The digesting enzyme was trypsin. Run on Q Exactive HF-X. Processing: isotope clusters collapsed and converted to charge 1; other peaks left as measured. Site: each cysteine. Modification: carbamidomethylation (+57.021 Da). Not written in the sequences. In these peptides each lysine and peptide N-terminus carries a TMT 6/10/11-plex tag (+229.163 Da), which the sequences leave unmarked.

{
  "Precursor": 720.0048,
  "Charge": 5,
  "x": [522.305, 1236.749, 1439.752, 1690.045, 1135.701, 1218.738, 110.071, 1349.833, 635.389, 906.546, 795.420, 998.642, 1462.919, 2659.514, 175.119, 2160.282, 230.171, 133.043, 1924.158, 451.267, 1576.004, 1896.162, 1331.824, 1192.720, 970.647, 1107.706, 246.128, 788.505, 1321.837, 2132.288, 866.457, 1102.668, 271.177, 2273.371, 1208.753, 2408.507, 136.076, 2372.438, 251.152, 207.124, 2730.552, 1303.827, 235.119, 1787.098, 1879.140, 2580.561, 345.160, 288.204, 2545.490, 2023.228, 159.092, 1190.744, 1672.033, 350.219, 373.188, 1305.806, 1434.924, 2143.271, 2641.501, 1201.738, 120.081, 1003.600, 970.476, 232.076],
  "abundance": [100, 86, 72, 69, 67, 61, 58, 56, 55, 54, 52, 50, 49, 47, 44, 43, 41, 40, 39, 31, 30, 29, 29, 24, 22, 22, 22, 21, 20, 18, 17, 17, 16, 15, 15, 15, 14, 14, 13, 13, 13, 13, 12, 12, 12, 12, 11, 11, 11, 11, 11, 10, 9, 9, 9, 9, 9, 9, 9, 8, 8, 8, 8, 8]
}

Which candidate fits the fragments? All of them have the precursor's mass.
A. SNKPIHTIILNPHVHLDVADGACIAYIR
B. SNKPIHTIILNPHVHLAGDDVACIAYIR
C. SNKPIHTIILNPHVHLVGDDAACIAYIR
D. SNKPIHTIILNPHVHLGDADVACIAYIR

Candidate C, SNKPIHTIILNPHVHLVGDDAACIAYIR. The b and y ion matches total 21 for A, 21 for B, 23 for C and 21 for D.

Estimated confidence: 0.99
Peak labels:
* 522.305 = y4
* 1236.749 = b7
* 1690.045 = b11
* 1135.701 = b6
* 1218.738 = b7-H2O
* 110.071 = imm(H)
* 1349.833 = b8
* 635.389 = y5
* 795.420 = y6
* 998.642 = b5
* 1462.919 = b9
* 2659.514 = b20
* 175.119 = y1
* 2160.282 = b15
* 230.171 = tag ion
* 133.043 = imm(C(cam))
* 1924.158 = b13
* 451.267 = y3
* 1576.004 = b10
* 1896.162 = a13
* 1331.824 = b8-H2O
* 970.647 = a5
* 1107.706 = a6
* 788.505 = b3
* 1321.837 = a8
* 2132.288 = a15
* 866.457 = y7
* 271.177 = y2-NH3
* 2273.371 = b16
* 1208.753 = a7
* 136.076 = imm(Y)
* 2372.438 = b17
* 251.152 = int. IH
* 207.124 = int. PH-CO
* 2730.552 = b21
* 235.119 = int. PH
* 1787.098 = b12
* 345.160 = int. ACI
* 288.204 = y2
* 2023.228 = b14
* 1672.033 = b11-H2O
* 350.219 = int. VHL
* 1434.924 = a9
* 2143.271 = b15-NH3
* 2641.501 = b20-H2O
* 1003.600 = b14-NH3^2
* 232.076 = int. AC